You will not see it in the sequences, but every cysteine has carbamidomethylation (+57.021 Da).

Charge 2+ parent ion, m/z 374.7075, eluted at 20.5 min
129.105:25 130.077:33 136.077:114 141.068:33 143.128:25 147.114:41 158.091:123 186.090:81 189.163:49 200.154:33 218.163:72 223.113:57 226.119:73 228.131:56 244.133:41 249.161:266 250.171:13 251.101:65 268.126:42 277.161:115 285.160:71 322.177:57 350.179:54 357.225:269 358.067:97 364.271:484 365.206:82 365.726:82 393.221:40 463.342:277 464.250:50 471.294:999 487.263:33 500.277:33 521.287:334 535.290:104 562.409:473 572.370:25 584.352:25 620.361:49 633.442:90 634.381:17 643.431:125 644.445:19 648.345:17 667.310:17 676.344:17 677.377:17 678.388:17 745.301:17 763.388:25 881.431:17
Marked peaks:
m/z 322.18: y2+ +FR
m/z 393.22: y3+ +A
m/z 464.25: y4+ +A
m/z 521.29: y5+ +G
m/z 620.36: y6+ +V
m/z 677.38: y7+ +G
m/z 228.13: b3+ +AGV
m/z 285.16: b4+ +G
m/z 158.09: y1-NH3+
Peptide: AGVGAAFR - 0.90
PTMs: none | Formula: C33H53N11O9 | Mass error: -3.1 ppm | Bonds covered: 6 of 7 | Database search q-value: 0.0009

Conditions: The proteins underwent trypsin digestion.